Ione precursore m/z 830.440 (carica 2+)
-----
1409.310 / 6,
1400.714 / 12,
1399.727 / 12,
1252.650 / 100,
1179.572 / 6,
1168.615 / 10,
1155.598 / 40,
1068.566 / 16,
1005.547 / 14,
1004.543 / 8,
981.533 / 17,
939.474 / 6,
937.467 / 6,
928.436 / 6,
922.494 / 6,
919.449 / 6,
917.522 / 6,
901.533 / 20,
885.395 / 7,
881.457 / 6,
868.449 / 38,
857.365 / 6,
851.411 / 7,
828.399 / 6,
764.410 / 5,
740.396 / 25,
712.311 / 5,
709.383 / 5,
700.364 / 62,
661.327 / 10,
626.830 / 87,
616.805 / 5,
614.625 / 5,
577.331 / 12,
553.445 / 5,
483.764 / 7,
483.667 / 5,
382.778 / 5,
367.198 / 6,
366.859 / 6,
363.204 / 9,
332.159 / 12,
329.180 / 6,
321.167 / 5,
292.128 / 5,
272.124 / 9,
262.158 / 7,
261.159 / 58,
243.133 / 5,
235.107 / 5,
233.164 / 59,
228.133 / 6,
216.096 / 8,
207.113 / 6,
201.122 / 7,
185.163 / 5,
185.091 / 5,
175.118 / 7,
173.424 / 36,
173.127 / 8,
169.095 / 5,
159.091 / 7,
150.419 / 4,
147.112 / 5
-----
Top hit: FLFPSSIQYTTISR 99%
Elemental formula: C78H118N18O22
Matched intensity: 65%
Bond coverage: 9 of 13
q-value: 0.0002
Neutral mass: 1658.865 Da
Order not fixed by the main ion series: F1-L2, T10-S13
Peak annotations:
-----
1409.310 / 6 unassigned,
1400.714 / 12 unassigned,
1399.727 / 12 y12,
1252.650 / 100 y11,
1179.572 / 6 unassigned,
1168.615 / 10 unassigned,
1155.598 / 40 y10,
1068.566 / 16 y9,
1005.547 / 14 unassigned,
1004.543 / 8 unassigned,
981.533 / 17 y8,
939.474 / 6 unassigned,
937.467 / 6 unassigned,
928.436 / 6 unassigned,
922.494 / 6 unassigned,
919.449 / 6 unassigned,
917.522 / 6 unassigned,
901.533 / 20 unassigned,
885.395 / 7 unassigned,
881.457 / 6 unassigned,
868.449 / 38 y7,
857.365 / 6 unassigned,
851.411 / 7 unassigned,
828.399 / 6 unassigned,
764.410 / 5 unassigned,
740.396 / 25 y6,
712.311 / 5 unassigned,
709.383 / 5 unassigned,
700.364 / 62 y12^2,
661.327 / 10 b6-18,
626.830 / 87 y11^2,
616.805 / 5 unassigned,
614.625 / 5 unassigned,
577.331 / 12 y5,
553.445 / 5 unassigned,
483.764 / 7 unassigned,
483.667 / 5 unassigned,
382.778 / 5 unassigned,
367.198 / 6 unassigned,
366.859 / 6 unassigned,
363.204 / 9 unassigned,
332.159 / 12 int. FPS,
329.180 / 6 int. SIQ,
321.167 / 5 unassigned,
292.128 / 5 int. QY,
272.124 / 9 int. PSS,
262.158 / 7 unassigned,
261.159 / 58 b2,
243.133 / 5 unassigned,
235.107 / 5 unassigned,
233.164 / 59 a2,
228.133 / 6 unassigned,
216.096 / 8 unassigned,
207.113 / 6 unassigned,
201.122 / 7 int. SI,
185.163 / 5 unassigned,
185.091 / 5 int. PS,
175.118 / 7 y1,
173.424 / 36 unassigned,
173.127 / 8 int. SI-28,
169.095 / 5 unassigned,
159.091 / 7 unassigned,
150.419 / 4 unassigned,
147.112 / 5 unassigned
-----

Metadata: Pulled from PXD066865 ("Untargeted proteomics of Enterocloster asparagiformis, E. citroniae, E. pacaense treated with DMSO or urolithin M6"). Experimental condition: material: cell lysate; treatment: vehicle (DMSO); time: 4 h. Protease for the digest: trypsin. Spectra were acquired on Orbitrap Fusion.